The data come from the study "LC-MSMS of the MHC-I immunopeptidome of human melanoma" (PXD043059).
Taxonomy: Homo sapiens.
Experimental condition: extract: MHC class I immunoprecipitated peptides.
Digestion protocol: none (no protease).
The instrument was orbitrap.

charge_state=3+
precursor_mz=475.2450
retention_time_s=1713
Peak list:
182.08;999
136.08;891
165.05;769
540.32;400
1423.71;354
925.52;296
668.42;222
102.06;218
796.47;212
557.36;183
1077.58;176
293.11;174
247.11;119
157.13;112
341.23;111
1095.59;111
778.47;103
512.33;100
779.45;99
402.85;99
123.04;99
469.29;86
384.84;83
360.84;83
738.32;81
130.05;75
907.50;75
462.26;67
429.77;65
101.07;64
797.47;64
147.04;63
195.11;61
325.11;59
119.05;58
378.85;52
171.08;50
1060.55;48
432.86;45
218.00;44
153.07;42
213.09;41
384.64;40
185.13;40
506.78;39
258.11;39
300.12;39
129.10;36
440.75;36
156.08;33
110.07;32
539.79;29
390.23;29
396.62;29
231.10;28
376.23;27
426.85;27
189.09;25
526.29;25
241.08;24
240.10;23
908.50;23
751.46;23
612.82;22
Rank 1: ALRQAKQESTEY
Certainty: 99%
Mods: none
Monoisotopic mass: 1422.7103 Da
Backbone bonds with an ion: 9 of 11
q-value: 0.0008
Protein: Vimentin (VIM, P08670)
Taxon: Homo sapiens
Observed mass: 1422.713 Da
Annotated peaks: {"y1": 182.08, "immonium Y": 136.08, "b5": 540.32, "prec": 1423.71, "b8": 925.52, "b6": 668.42, "immonium E": 102.06, "b7": 796.47, "y2-H2O": 293.11, "a2": 157.13, "b3": 341.23, "b10-H2O": 1095.59, "b7-H2O": 778.47, "a5": 512.33, "b7-NH3": 779.45, "b4": 469.29, "b8-H2O": 907.50, "immonium Q": 101.07, "internal-ST-H2O": 171.08, "internal-TE-H2O": 213.09, "b2": 185.13, "b9++": 506.78, "internal-QE": 258.11, "b7-NH3++": 390.23, "internal-TE": 231.10, "internal-ST": 189.09, "internal-QE-H2O": 240.10, "b8-NH3": 908.50, "b11-H2O++": 612.82}